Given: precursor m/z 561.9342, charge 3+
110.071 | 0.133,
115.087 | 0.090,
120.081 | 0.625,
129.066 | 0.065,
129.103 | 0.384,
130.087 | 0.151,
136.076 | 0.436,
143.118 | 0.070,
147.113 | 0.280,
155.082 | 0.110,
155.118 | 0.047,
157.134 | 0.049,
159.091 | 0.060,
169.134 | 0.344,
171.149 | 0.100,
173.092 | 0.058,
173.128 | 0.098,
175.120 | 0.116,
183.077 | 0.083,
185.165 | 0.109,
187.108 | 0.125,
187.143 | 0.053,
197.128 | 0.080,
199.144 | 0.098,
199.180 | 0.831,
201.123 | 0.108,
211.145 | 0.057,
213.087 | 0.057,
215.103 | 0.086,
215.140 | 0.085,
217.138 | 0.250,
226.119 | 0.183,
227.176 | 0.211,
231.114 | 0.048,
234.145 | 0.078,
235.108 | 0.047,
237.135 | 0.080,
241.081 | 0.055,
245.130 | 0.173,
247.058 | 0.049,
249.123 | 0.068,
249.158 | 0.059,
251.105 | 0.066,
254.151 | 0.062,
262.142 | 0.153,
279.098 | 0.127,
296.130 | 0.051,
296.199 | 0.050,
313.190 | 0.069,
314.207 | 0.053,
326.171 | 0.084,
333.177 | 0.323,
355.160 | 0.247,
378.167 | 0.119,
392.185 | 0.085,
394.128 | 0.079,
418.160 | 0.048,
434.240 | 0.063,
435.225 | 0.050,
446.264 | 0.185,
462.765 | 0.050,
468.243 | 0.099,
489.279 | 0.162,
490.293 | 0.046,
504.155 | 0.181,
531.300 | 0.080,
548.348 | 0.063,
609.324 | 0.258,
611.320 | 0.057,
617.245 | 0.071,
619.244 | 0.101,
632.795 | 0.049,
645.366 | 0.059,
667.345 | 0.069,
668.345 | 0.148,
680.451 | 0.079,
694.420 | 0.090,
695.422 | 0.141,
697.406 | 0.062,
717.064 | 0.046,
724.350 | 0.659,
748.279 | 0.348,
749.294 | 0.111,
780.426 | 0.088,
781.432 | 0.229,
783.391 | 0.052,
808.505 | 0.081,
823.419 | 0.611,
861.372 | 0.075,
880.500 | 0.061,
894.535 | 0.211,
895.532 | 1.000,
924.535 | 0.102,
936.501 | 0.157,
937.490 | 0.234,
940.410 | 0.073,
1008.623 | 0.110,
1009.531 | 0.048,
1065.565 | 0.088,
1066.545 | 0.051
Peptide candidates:
1. LMC[Methylthio]PQEIVDYIADK (0.99)
Elemental formula: C73H118N16O23S3
Calculated mass: 1682.7718 Da
Cleavages seen: 11 of 13
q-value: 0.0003
Protein: Acyl carrier protein (Ndufab1, A6I8V9)
Position in protein: 138-151
Species: Rattus norvegicus
Neutral mass: 1682.781 Da
Order taken from the database: L1-M2, P4-Q5
Peaks accounted for:
y1-H2O: 129.103
y1-NH3: 130.087
immonium Y: 136.076
y1: 147.113
a2: 217.138
b2: 245.130
y2: 262.142
y3: 333.177
PQE internal: 355.160
VDY internal: 378.167
DYI internal: 392.185
b3: 394.128
y4: 446.264
PQEI internal: 468.243
C[Methylthio]PQE internal: 504.155
y5: 609.324
b5: 619.244
y6: 724.350
b6: 748.279
y7: 823.419
b7: 861.372
y8: 936.501
y9: 1065.565

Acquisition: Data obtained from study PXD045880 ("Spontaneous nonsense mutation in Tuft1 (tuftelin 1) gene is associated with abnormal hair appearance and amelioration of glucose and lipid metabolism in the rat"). Biological source: Rattus norvegicus. Recorded for this sample: strain: BXH6 recombinant inbred; material: liver; genotype: Tuft1 nonsense mutant. Enzyme used for proteolysis: trypsin. Mass spectrometer Orbitrap Exploris 480, fragmentation HCD.